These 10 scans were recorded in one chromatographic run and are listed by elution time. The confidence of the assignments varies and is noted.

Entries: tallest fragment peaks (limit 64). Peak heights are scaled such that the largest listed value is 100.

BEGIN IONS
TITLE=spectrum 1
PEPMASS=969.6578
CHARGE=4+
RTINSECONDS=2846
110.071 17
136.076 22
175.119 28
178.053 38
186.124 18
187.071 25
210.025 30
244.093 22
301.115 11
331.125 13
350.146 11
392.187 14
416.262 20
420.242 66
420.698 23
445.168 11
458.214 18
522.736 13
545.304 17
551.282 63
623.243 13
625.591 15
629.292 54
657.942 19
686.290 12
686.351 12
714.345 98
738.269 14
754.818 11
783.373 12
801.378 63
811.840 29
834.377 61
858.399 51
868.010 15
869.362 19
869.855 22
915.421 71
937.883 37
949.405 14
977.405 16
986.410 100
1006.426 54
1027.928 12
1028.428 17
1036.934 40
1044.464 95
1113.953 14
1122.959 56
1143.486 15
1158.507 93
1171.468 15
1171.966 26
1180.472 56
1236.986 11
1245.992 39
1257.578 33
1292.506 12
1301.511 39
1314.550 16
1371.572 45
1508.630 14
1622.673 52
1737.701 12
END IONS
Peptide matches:
  [TMTpro]-N[Deamidated]MYSGGENVQMNGDTPHDGGHGGGGHGDC[Carbamidomethyl]EELQR isolated at M+1, 90%
Peak identities:
175.119	y(1)
416.262	y(3)
545.304	y(4)
834.377	y(6)
949.405	y(7)
1006.426	y(8)
1143.486	y(9)
1314.550	y(12)
1371.572	y(13)
686.290	y(13)++
1508.630	y(14)
754.818	y(14)++
1622.673	y(16)
811.840	y(16)++
1737.701	y(17)
869.362	y(17)++
937.883	y(18)++
625.591	y(18)+++
986.410	y(19)++
657.942	y(19)+++
1036.934	y(20)++
1122.959	y(22)++
420.242	b(1)
551.282	b(2)
714.345	b(3)
801.378	b(4)
858.399	b(5)
915.421	b(6)
1044.464	b(7)
1158.507	b(8)
1257.578	b(9)
977.405	y(19)-H2O++
1027.928	y(20)-H2O++
1028.428	y(20)-NH3++
1113.953	y(22)-H2O++
1171.468	y(23)-NH3++
1236.986	y(24)-NH3++
783.373	b(4)-H2O
686.351	a(3)
187.071	GE internal
244.093	EN internal
301.115	GEN internal
331.125	SGGE internal
350.146	PHD internal
110.071	imm. H
136.076	imm. Y
1171.966	y(23)-NH3++ isotope

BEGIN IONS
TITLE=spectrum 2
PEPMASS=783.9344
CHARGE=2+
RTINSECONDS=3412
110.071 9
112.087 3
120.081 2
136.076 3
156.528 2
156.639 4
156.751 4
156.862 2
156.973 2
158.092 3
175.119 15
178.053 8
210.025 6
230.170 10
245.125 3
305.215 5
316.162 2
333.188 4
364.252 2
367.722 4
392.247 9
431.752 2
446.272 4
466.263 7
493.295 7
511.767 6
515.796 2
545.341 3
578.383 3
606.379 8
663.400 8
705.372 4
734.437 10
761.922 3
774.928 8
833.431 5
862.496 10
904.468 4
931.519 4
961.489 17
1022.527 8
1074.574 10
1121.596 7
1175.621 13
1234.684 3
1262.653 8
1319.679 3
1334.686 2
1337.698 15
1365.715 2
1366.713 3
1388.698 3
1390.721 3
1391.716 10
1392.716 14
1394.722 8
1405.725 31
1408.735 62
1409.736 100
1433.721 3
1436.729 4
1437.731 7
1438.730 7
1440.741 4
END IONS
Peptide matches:
  [TMTpro]-STLGAQC[Carbamidomethyl]VIASR, 99%
Peak identities:
175.119	y(1)
333.188	y(3)
446.272	y(4)
545.341	y(5)
705.372	y(6)
833.431	y(7)
904.468	y(8)
961.489	y(9)
1074.574	y(10)
1175.621	y(11)
392.247	b(1)
493.295	b(2)
606.379	b(3)
663.400	b(4)
734.437	b(5)
862.496	b(6)
1022.527	b(7)
1121.596	b(8)
1234.684	b(9)
158.092	y(1)-NH3
245.125	y(2)-NH3
316.162	y(3)-NH3
364.252	a(1)
578.383	a(3)
774.928	precursor-H2O++
112.087	imm. R-NH3
305.215	intact tag

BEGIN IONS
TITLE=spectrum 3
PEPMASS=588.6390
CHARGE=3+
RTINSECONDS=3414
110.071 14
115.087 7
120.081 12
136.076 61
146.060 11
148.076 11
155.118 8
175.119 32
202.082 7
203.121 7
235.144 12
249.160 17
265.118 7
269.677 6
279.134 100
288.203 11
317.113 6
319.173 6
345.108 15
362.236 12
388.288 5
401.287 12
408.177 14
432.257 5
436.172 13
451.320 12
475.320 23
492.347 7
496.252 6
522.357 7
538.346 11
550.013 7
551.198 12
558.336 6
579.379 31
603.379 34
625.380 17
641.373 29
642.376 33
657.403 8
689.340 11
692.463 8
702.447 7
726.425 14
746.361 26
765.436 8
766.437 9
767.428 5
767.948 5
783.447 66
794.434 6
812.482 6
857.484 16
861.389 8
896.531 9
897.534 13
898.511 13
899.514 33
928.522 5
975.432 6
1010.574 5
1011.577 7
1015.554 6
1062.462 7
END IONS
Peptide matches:
  [TMTpro]-GIQVSNN[Deamidated]GPC[Carbamidomethyl]LGSR, 98%
Peak identities:
175.119	y(1)
319.173	y(3)
432.257	y(4)
689.340	y(6)
746.361	y(7)
861.389	y(8)
975.432	y(9)
1062.462	y(10)
362.236	b(1)
475.320	b(2)
603.379	b(3)
702.447	b(4)

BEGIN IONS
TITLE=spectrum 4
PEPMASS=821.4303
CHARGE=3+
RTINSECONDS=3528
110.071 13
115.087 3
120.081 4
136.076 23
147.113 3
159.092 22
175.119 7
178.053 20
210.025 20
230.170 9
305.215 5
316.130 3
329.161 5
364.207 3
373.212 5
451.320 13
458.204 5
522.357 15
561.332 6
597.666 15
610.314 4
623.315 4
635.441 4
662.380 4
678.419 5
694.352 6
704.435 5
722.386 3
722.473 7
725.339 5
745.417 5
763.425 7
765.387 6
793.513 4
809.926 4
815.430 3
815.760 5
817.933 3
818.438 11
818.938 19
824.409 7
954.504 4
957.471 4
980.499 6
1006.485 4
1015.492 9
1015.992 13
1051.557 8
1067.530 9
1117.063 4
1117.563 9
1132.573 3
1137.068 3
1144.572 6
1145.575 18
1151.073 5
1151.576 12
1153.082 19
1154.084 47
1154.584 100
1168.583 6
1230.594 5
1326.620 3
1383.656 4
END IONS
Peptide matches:
  AAWEVDSGRRNTYYASIAK[TMTpro], 90%
Peak identities:
451.320	y(1)
522.357	y(2)
635.441	y(3)
722.473	y(4)
793.513	y(5)
329.161	b(3)
458.204	b(4)
1006.485	b(18)++
1326.620	b(12)-NH3
115.087	a(2)
815.430	precursor-H2O+++
815.760	precursor-NH3+++
136.076	imm. Y
159.092	imm. W
305.215	intact tag

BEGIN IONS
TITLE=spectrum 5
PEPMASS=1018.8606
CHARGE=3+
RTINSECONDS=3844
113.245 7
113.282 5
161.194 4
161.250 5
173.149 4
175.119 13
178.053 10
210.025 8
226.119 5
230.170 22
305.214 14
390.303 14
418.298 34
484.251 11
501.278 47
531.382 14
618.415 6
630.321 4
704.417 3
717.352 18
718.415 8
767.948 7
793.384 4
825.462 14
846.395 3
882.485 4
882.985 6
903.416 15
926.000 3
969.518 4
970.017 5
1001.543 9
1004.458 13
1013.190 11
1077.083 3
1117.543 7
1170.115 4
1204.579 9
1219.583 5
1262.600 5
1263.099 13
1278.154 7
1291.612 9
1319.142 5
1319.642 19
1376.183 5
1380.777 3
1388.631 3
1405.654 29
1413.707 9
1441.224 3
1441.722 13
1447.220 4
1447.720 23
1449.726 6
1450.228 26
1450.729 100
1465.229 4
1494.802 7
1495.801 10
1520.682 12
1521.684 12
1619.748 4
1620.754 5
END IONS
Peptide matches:
  [TMTpro]-IISAN[Ammonia-loss]GC[Carbamidomethyl]K[TMTpro]VDNSSLTGESEPQTR, 70%
Peak identities:
175.119	y(1)
501.278	y(4)
630.321	y(5)
717.352	y(6)
846.395	y(7)
903.416	y(8)
1004.458	y(9)
1117.543	y(10)
1204.579	y(11)
1291.612	y(12)
1405.654	y(13)
1520.682	y(14)
1619.748	y(15)
1262.600	y(21)++
1319.142	y(22)++
418.298	b(1)
531.382	b(2)
618.415	b(3)
718.415	b(8)++
767.948	b(9)++
825.462	b(10)++
882.485	b(11)++
926.000	b(12)++
969.518	b(13)++
484.251	y(4)-NH3
1388.631	y(13)-NH3
390.303	a(1)
1013.190	precursor-NH3+++
226.119	PQ internal
305.214	intact tag
882.985	b(11)++ isotope
970.017	b(13)++ isotope
1263.099	y(21)++ isotope
1521.684	y(14) isotope
1620.754	y(15) isotope

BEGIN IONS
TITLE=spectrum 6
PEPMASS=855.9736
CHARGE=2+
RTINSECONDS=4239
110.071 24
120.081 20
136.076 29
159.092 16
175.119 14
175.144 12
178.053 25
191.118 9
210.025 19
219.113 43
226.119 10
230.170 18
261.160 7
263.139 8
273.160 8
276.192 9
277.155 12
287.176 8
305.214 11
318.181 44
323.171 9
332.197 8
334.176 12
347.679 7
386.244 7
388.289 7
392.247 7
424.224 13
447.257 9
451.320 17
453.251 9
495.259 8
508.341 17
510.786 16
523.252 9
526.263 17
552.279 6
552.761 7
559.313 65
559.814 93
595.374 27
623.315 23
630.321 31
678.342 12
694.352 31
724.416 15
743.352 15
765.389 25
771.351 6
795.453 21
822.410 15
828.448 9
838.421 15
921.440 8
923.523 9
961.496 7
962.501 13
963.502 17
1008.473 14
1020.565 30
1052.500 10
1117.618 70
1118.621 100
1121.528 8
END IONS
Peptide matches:
  FAVYLPPQAESGK[TMTpro], 99%
Peak identities:
451.320	y(1)
508.341	y(2)
595.374	y(3)
724.416	y(4)
795.453	y(5)
1020.565	y(7)
510.786	y(7)++
1117.618	y(8)
559.313	y(8)++
219.113	b(2)
318.181	b(3)
453.251	y(6)-H2O++
191.118	a(2)
323.171	PPQ internal
334.176	AVY internal
447.257	AVYL internal
523.252	PPQAE internal
120.081	imm. F
136.076	imm. Y
305.214	intact tag

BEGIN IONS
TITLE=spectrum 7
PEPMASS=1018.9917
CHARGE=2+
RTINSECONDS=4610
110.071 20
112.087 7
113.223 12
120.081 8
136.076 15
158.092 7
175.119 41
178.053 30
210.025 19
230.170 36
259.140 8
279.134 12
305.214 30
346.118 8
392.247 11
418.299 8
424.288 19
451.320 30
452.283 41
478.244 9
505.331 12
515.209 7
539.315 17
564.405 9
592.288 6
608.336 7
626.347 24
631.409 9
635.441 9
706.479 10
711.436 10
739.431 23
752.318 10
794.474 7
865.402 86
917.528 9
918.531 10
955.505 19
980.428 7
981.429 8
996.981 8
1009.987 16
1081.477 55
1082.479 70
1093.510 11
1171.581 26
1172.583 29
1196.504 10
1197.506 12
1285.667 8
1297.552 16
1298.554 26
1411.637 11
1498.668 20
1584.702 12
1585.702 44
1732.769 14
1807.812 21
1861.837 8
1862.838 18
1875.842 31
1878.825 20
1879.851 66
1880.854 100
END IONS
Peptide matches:
  [TMTpro]-FSSITDTDIC[Carbamidomethyl]NAMTR isolated at M+1, 99%
Peak identities:
175.119	y(1)
478.244	y(4)
592.288	y(5)
752.318	y(6)
865.402	y(7)
980.428	y(8)
1081.477	y(9)
1196.504	y(10)
1297.552	y(11)
1584.702	y(14)
452.283	b(1)
539.315	b(2)
626.347	b(3)
739.431	b(4)
955.505	b(6)
1171.581	b(8)
158.092	y(1)-NH3
259.140	y(2)-NH3
608.336	b(3)-H2O
424.288	a(1)
711.436	a(4)
346.118	C[Carbamidomethyl]NA internal
112.087	imm. R-NH3
120.081	imm. F
305.214	intact tag
981.429	y(8) isotope
1082.479	y(9) isotope
1172.583	b(8) isotope
1197.506	y(10) isotope
1298.554	y(11) isotope
1585.702	y(14) isotope

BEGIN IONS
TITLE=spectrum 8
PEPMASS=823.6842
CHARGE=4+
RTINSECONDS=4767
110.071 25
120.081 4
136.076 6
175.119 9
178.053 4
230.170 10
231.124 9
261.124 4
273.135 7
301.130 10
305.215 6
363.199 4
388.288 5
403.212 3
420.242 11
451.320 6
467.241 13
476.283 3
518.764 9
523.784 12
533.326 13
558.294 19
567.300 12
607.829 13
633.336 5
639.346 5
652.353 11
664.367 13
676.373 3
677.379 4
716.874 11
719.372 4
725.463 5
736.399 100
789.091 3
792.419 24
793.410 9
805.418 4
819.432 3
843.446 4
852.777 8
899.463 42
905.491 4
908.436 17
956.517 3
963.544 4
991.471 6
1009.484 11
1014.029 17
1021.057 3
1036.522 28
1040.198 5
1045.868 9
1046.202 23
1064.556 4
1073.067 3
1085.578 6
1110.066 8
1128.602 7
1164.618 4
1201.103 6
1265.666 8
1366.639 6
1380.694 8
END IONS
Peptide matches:
  DIMEDTIEDK[TMTpro]LDTK[TMTpro]HYPYISTR, 90%
Peak identities:
175.119	y(1)
363.199	y(3)
476.283	y(4)
639.346	y(5)
736.399	y(6)
899.463	y(7)
1036.522	y(8)
518.764	y(8)++
1128.602	b(14)++
852.777	b(16)+++
719.372	y(6)-NH3
819.432	precursor-NH3++++
677.379	EDK[TMTpro] internal
110.071	imm. H
136.076	imm. Y
305.215	intact tag

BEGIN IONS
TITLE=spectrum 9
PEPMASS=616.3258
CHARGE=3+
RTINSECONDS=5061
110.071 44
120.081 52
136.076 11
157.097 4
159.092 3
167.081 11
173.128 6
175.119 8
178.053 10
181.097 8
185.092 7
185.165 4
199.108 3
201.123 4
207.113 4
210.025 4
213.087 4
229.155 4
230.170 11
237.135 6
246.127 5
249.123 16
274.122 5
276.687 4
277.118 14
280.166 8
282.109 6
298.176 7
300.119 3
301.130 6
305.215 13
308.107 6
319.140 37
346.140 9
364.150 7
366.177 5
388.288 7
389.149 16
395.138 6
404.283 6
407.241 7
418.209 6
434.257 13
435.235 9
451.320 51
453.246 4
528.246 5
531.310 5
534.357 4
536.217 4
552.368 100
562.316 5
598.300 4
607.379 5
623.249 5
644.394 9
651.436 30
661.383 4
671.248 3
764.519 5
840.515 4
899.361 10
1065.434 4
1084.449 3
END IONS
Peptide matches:
  FESFC[Carbamidomethyl]LDPSLVTK[TMTpro], 99%
Peak identities:
451.320	y(1)
552.368	y(2)
276.687	y(2)++
651.436	y(3)
764.519	y(4)
277.118	b(2)
364.150	b(3)
671.248	b(5)
899.361	b(7)
534.357	y(2)-H2O
346.140	b(3)-H2O
1065.434	b(9)-H2O
249.123	a(2)
157.097	PS-CO internal
167.081	PS-H2O internal
173.128	SL-CO internal
185.092	PS internal
201.123	SL internal
213.087	DP internal
246.127	C[Carbamidomethyl]L-CO internal
274.122	C[Carbamidomethyl]L internal
280.166	PSL-H2O internal
282.109	DPS-H2O internal
298.176	PSL internal
300.119	DPS internal
308.107	FC[Carbamidomethyl] internal
389.149	C[Carbamidomethyl]LD internal
395.138	SFC[Carbamidomethyl] internal
536.217	FC[Carbamidomethyl]LD internal
120.081	imm. F
305.215	intact tag

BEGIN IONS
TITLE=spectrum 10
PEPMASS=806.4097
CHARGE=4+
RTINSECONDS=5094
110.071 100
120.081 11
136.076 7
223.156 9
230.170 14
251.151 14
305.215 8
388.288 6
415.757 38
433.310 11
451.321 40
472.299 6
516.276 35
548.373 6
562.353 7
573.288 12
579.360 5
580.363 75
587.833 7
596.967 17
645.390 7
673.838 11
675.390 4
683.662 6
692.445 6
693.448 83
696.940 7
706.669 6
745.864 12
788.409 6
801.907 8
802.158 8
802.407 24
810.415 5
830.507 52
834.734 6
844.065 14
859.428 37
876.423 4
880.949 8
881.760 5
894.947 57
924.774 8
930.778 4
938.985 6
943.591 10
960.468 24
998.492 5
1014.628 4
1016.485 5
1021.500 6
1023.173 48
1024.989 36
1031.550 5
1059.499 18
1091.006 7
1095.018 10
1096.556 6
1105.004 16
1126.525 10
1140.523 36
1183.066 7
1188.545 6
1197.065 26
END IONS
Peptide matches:
  [TMTpro]-KPDRDDWESGLNAMEC[Carbamidomethyl]ALHLEK[TMTpro], 65%
  K[TMTpro]PDRDDWESGLNAMEC[Carbamidomethyl]ALHLEK[TMTpro], 30%
The fragments leave the site open.
Peak identities (top candidate):
451.321	y(1)
580.363	y(2)
693.448	y(3)
830.507	y(4)
415.757	y(4)++
943.591	y(5)
472.299	y(5)++
1014.628	y(6)
587.833	y(7)++
810.415	y(11)++
938.985	y(14)++
930.778	y(21)+++
433.310	b(1)
645.390	b(3)
1031.550	b(6)
516.276	b(6)++
673.838	b(8)++
745.864	b(10)++
802.407	b(11)++
859.428	b(12)++
573.288	b(12)+++
894.947	b(13)++
596.967	b(13)+++
960.468	b(14)++
1024.989	b(15)++
683.662	b(15)+++
1105.004	b(16)++
1140.523	b(17)++
1197.065	b(18)++
844.065	b(19)+++
881.760	b(20)+++
924.774	b(21)+++
562.353	y(2)-H2O
1016.485	b(15)-NH3++
1188.545	b(18)-NH3++
801.907	precursor-H2O++++
802.158	precursor-NH3++++
223.156	LH-CO internal
251.151	LH internal
110.071	imm. H
305.215	intact tag

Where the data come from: The study covers Acyrthosiphon pisum and Mus musculus. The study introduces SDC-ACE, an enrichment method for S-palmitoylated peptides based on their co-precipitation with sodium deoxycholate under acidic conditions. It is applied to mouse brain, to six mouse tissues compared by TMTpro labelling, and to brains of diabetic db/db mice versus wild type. Recorded for this sample: material: tissue membrane protein fraction (pooled TMT mix of six tissues); tmt channels: kidney, heart, brain, liver, brown adipose tissue, white adipose tissue (2 replicates each), tissue mixture; extract: SDC-ACE enriched de-palmitoylated peptides; method: TMTpro labelling, high pH RP fractionation, Orbitrap Exploris 480, HCD; fraction: high pH fraction 05. enzyme=trypsin. Note that fragmentation was by HCD.